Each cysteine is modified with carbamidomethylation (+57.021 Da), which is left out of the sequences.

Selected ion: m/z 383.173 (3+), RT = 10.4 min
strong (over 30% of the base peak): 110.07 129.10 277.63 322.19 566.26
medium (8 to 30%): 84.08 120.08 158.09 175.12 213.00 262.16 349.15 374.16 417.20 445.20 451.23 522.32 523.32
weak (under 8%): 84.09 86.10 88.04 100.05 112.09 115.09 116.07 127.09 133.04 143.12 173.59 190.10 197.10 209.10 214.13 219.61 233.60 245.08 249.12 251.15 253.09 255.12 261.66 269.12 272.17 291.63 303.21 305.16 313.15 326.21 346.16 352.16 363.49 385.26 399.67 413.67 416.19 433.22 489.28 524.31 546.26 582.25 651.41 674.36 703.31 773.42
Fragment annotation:
| m/z | ion |
|---|---|
| 175.12 | y1 +R |
| 322.19 | y2 +F |
| 451.23 | y3 +E |
| 566.26 | y4 +D |
| 703.31 | y5 +H |
| 352.16 | y5²⁺ |
| 214.13 | b2 +GR |
| 374.16 | b3 +C |
| 445.20 | b4 +A |
| 582.25 | b5 +H |
| 291.63 | b5²⁺ |
| 349.15 | b6²⁺ +D |
| 413.67 | b7²⁺ +E |
| 158.09 | y1-NH3 |
| 305.16 | y2-NH3 |
| 433.22 | y3-H2O |
| 197.10 | b2-NH3 |
| 346.16 | a3 |
| 417.20 | a4 |
| 209.10 | internal AH |
| 245.08 | internal DE |
| 253.09 | internal HD |
| 88.04 | Imm-D |
| 110.07 | Imm-H |
| 112.09 | Imm-R-NH3 |
| 120.08 | Imm-F |
| 133.04 | Imm-C(cam) |
Assignment: GRCAHDEFR
Conf.: 99%
Mods: only the fixed ones | Chemical formula: C46H70N18O15S | Bonds covered: 7 of 8 | Protein: Uncharacterized protein (DPMN_171593, A0A9D4E1G3) | Protein positions: 204-212 | Taxon: Dreissena polymorpha | Precursor neutral mass: 1146.497 Da | Order not fixed by the main ion series: G1-R2

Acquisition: Species of origin: Dreissena polymorpha. The proteins underwent trypsin digestion. Acquisition instrument: Q Exactive.